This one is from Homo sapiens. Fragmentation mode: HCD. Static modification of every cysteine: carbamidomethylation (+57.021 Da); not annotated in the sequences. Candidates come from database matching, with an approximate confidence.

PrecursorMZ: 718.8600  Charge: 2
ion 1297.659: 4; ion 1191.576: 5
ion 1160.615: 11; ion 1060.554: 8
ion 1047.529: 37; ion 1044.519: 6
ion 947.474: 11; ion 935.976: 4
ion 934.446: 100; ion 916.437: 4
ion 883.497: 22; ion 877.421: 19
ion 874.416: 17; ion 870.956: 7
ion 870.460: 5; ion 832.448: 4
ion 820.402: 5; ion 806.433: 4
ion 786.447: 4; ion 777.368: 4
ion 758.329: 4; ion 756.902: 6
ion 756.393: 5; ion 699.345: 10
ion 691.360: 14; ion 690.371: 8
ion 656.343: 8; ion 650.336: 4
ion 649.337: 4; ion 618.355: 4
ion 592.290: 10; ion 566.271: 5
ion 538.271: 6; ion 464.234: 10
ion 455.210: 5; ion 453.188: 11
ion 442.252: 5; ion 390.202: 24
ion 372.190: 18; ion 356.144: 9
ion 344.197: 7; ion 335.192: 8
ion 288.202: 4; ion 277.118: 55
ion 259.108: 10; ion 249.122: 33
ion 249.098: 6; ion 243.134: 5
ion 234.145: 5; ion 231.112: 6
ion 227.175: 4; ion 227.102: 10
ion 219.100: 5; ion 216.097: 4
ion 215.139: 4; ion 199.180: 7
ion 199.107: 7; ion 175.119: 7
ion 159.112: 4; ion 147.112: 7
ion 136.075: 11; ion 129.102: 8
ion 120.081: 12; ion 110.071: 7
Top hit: EFLLGGEVQETSK [0.90]
Mass error: -9.8 ppm
Share of listed intensity explained: 58%
Bonds covered: 11 of 12
Species: Homo sapiens
Observed mass: 1435.705 Da
Peak annotations: 120.08 is imm(F), 129.10 is y1-H2O, 147.11 is y1, 199.18 is int(LL-CO), 227.18 is int(LL), 234.15 is y2, 249.12 is a2, 259.11 is b2-H2O, 277.12 is b2, 335.19 is y3, 372.19 is b3-H2O, 390.20 is b3, 464.23 is y4, 592.29 is y5, 691.36 is y6, 820.40 is y7, 877.42 is y8, 916.44 is y9-H2O, 934.45 is y9, 1047.53 is y10, 1160.62 is y11